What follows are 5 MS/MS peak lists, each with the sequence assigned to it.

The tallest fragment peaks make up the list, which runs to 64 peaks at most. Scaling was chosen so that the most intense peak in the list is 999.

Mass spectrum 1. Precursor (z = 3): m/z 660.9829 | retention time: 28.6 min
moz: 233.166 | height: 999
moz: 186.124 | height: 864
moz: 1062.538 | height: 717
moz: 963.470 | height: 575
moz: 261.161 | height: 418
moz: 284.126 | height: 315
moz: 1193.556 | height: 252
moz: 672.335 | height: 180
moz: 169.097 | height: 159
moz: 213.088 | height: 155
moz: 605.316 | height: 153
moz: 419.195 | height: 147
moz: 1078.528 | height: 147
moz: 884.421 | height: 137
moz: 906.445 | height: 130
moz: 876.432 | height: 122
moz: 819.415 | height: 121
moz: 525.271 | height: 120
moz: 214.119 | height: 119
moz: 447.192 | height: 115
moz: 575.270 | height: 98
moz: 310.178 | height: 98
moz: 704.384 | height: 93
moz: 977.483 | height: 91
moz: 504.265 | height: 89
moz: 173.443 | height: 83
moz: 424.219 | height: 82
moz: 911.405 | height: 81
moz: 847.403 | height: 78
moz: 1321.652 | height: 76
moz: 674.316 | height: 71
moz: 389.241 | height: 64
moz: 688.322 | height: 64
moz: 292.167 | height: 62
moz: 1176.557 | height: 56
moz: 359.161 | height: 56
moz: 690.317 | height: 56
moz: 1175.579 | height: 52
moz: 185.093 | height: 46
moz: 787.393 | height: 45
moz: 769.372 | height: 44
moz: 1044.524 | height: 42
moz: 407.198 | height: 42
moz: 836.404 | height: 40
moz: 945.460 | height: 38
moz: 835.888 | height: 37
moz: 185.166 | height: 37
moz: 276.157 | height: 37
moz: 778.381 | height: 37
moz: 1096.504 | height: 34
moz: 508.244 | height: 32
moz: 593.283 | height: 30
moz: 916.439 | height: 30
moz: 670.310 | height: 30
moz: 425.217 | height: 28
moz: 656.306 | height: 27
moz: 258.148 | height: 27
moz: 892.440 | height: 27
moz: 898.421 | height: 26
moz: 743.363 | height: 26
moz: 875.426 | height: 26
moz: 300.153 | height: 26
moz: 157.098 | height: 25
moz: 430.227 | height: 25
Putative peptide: NVPDAYKN[Deamidated]TTGFFTNYK (confidence 0.99)
PTMs: deamidation on N8; Intensity explained: 39%; Cleavages seen: 13 of 16
Assignments: 186.124 a2 | 214.119 b2 | 284.126 int(PDA) | 292.167 y2-18 | 310.178 y2 | 407.198 y3-17 | 424.219 y3 | 447.192 int(PDAY) | 508.244 y4-17 | 525.271 y4 | 672.335 y5 | 690.317 int(PDAYKN[Deamidated]) | 769.372 y13-18^2 | 778.381 y13^2 | 819.415 y6 | 835.888 y14^2 | 876.432 y7 | 884.421 y15^2 | 977.483 y8 | 1078.528 y9 | 1193.556 y10 | 1321.652 y11

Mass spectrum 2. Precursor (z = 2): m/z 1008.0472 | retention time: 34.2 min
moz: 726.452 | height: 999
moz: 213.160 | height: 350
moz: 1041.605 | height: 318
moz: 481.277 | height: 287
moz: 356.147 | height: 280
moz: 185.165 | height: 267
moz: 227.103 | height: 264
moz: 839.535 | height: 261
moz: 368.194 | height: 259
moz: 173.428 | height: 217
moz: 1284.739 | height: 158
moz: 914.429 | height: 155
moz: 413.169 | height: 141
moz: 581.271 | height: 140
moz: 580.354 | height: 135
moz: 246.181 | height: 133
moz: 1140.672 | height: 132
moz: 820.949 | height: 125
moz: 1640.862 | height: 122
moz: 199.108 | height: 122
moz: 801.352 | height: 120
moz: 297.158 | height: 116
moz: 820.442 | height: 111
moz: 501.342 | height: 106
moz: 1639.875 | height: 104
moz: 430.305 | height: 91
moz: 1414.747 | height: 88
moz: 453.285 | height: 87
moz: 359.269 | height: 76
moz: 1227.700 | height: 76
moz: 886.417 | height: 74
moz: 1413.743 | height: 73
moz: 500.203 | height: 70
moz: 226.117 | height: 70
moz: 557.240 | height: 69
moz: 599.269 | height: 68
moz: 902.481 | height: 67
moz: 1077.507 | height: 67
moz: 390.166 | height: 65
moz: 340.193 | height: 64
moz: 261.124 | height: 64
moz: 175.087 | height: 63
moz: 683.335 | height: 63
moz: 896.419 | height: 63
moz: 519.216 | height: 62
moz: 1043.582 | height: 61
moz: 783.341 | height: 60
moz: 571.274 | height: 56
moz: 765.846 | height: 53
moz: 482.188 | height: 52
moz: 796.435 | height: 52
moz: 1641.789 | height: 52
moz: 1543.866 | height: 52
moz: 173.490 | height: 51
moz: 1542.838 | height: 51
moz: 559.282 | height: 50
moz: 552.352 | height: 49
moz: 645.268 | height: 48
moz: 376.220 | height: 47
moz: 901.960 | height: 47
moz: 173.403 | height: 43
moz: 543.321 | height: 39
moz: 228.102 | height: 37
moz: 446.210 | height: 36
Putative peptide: LVYPEEGSVW[Oxidation]LPGAAAIVK (confidence 0.90)
PTMs: oxidation on W10; Intensity explained: 68%; Cleavages seen: 13 of 18
Assignments: 185.165 a2 | 199.108 int(PE-28) | 213.160 b2 | 226.117 int(PGA) | 227.103 int(PE) | 246.181 y2 | 261.124 int(YP) | 297.158 int(PGAA) | 356.147 int(PEE) | 359.269 y3 | 368.194 int(PGAAA) | 376.220 b3 | 390.166 int(YPE) | 413.169 int(PEEG) | 430.305 y4 | 481.277 int(PGAAAI) | 500.203 int(PEEGS) | 501.342 y5 | 599.269 int(PEEGSV) | 726.452 y8 | 820.442 y16^2 | 820.949 y16^2 isotope | 839.535 y9 | 901.960 y17^2 | 1041.605 y10 | 1140.672 y11 | 1227.700 y12 | 1284.739 y13 | 1542.838 y15 | 1639.875 y16

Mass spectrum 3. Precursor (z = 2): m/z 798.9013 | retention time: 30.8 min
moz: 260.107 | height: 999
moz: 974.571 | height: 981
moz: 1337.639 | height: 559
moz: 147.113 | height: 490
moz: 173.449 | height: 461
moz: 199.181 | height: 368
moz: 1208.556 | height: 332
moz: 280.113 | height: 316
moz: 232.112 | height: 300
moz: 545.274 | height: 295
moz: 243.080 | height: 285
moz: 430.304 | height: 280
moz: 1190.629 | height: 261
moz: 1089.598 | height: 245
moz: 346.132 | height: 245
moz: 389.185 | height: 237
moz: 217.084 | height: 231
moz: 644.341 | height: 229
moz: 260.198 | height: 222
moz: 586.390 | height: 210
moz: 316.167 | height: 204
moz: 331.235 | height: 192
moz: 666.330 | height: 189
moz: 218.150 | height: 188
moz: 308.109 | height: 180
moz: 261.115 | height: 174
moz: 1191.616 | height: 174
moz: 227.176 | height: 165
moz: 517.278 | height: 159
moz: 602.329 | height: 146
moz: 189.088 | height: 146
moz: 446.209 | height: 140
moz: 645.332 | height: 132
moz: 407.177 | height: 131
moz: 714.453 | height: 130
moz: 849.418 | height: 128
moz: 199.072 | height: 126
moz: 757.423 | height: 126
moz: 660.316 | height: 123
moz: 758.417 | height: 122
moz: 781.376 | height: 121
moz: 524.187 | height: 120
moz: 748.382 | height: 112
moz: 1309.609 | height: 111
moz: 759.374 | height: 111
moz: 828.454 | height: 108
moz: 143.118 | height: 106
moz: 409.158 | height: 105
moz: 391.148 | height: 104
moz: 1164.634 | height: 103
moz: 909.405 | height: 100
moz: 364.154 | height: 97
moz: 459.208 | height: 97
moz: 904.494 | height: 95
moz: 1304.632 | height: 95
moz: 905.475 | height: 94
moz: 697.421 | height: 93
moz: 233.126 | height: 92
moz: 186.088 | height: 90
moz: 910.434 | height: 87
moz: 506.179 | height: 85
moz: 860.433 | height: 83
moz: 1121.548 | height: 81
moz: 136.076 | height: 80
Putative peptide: VC[Carbamidomethyl]FTDPYQGVVLAK (confidence 0.90)
PTMs: carbamidomethylation on C2; Intensity explained: 41%; Cleavages seen: 10 of 13
Assignments: 136.076 Y immonium | 147.113 y1 | 218.150 y2 | 232.112 a2 | 260.107 b2 | 331.235 y3 | 364.154 int(FTD) | 389.185 int(PYQ) | 407.177 b3 | 409.158 int(C[Carbamidomethyl]FT) | 430.304 y4 | 545.274 int(PYQGV) | 586.390 y6 | 644.341 int(PYQGVV) | 697.421 y7-17 | 714.453 y7 | 974.571 y9 | 1089.598 y10

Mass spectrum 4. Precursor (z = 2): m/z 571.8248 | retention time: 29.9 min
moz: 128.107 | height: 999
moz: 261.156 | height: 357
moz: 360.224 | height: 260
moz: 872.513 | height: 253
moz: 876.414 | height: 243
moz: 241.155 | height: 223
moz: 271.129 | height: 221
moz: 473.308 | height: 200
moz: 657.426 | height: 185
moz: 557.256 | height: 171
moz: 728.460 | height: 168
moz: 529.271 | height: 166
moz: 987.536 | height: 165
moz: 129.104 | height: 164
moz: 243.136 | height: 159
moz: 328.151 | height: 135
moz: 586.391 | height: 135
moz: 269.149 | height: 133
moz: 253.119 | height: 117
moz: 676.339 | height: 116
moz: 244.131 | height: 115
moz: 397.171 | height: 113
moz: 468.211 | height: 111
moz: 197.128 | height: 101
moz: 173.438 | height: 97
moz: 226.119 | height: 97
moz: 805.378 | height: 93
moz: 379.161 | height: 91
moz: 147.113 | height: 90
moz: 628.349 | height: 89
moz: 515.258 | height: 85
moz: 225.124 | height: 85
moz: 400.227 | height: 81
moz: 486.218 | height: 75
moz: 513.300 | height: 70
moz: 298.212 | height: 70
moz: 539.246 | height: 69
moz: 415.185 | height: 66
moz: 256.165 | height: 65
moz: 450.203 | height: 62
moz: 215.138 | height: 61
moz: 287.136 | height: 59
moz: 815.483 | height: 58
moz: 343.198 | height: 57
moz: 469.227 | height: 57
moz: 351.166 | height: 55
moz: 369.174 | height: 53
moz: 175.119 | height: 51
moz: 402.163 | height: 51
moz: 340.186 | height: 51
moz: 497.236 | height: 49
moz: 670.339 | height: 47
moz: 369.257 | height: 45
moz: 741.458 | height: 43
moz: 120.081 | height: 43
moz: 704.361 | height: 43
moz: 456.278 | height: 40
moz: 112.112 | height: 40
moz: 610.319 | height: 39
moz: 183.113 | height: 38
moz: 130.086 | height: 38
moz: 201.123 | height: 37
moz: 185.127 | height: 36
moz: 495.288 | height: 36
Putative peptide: [Acetyl]-LDGSAALLVNK (confidence 0.90)
PTMs: acetylation on the N-terminus; Intensity explained: 65%; Cleavages seen: 10 of 10
Assignments: 128.107 a1 | 129.104 y1-18 | 130.086 y1-17 | 147.113 y1 | 185.127 int(AL) | 243.136 a2 | 244.131 y2-17 | 253.119 b2-18 | 256.165 int(AAL) | 261.156 y2 | 271.129 b2 | 287.136 int(GSAA) | 298.212 int(ALL) | 328.151 b3 | 343.198 y3-17 | 360.224 y3 | 397.171 b4-18 | 415.185 b4 | 456.278 y4-17 | 468.211 b5-18 | 473.308 y4 | 486.218 b5 | 539.246 b6-18 | 557.256 b6 | 586.391 y5 | 657.426 y6 | 670.339 b7 | 728.460 y7 | 815.483 y8 | 872.513 y9 | 987.536 y10

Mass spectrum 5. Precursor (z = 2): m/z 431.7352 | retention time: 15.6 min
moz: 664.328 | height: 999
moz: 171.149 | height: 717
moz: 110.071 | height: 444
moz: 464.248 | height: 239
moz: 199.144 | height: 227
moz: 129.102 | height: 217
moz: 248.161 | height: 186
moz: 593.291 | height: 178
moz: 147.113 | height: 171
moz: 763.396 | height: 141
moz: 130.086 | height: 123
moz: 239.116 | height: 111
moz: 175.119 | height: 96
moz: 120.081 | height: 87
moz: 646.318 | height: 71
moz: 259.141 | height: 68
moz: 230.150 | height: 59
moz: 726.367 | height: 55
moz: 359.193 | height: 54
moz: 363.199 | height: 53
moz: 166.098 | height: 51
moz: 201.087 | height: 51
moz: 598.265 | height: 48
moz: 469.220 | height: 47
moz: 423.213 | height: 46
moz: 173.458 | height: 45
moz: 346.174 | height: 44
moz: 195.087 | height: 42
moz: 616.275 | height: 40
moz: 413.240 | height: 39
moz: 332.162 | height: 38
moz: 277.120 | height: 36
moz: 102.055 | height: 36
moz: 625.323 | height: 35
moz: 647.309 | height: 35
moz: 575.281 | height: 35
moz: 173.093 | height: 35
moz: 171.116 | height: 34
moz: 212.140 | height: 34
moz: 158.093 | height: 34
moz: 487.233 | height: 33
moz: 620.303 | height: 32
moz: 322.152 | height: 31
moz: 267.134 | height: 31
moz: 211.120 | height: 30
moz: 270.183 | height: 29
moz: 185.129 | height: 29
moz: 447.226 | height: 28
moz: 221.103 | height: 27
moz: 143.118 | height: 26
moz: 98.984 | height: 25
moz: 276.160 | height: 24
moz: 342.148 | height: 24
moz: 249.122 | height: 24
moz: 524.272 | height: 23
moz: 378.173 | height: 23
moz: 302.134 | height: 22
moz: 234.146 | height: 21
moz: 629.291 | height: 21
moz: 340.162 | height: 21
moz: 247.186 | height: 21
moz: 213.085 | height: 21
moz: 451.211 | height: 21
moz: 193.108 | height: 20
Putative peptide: VVAETSTR (confidence 0.99)
PTMs: none; Intensity explained: 54%; Cleavages seen: 6 of 7
Assignments: 102.055 E immonium | 158.093 y1-17 | 171.149 a2 | 173.093 int(AE-28) | 175.119 y1 | 199.144 b2 | 201.087 int(AE) | 259.141 y2-17 | 270.183 b3 | 302.134 int(AET) | 346.174 y3-17 | 363.199 y3 | 447.226 y4-17 | 464.248 y4 | 575.281 y5-18 | 593.291 y5 | 646.318 y6-18 | 664.328 y6 | 763.396 y7

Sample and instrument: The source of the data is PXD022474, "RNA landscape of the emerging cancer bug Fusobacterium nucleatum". Material from Fusobacterium nucleatum subsp. nucleatum ATCC 23726 was analysed. enzyme=trypsin. How were the spectra acquired? On Orbitrap Fusion, using HCD.